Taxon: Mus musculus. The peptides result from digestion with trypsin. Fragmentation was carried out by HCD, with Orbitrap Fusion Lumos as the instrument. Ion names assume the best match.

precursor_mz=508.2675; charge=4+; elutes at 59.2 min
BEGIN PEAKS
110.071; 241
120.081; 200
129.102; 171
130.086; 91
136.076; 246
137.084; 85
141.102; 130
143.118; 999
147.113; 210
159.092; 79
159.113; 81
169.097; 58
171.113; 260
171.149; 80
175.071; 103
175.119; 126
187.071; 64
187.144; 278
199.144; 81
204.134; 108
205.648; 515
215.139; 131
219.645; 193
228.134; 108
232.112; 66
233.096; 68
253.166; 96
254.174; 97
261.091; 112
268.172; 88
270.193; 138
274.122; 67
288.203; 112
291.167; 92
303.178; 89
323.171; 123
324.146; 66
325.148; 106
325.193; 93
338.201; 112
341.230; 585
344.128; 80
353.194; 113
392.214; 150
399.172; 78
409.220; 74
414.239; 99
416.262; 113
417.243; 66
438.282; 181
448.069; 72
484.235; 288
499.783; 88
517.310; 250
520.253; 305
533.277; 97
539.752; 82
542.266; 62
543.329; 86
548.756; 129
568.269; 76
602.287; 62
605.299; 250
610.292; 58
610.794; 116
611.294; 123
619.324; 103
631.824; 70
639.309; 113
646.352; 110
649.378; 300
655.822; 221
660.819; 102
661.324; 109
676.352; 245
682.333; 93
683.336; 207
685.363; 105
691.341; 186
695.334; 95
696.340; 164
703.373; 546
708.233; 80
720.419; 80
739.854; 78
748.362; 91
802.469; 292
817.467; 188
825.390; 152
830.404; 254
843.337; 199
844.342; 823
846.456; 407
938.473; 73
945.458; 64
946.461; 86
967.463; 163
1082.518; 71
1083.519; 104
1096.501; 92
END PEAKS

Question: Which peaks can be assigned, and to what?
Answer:
147.113 y1 +K
204.134 y2 +G
291.167 y3 +S
392.214 y4 +T
683.336 y6 +YQ
830.404 y7 +F
967.463 y8 +H
484.235 y8++
1096.501 y9 +E
548.756 y9++
605.299 y10++ +L
655.822 y11++ +T
691.341 y12++ +A
748.362 y13++ +N
270.193 b2 +LR
341.230 b3 +A
438.282 b4 +P
219.645 b4++
268.172 b5++ +P
649.378 b6 +N
325.193 b6++
720.419 b7 +A
129.102 y1-H2O
130.086 y1-NH3
137.084 y3-H2O++
539.752 y9-H2O++
682.333 y12-H2O++
739.854 y13-NH3++
253.166 b2-NH3
110.071 H immonium
120.081 F immonium
136.076 Y immonium

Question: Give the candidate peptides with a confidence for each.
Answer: LRAPPNATLEHFYQTSGK (confidence 99%)

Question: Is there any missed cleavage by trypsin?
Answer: Yes, 1: after R2.

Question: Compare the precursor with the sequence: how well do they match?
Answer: The computed m/z is 508.2668; the error is therefore +1.4 ppm.

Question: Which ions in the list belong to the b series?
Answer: b2, b3, b4, b5, b6 and b7.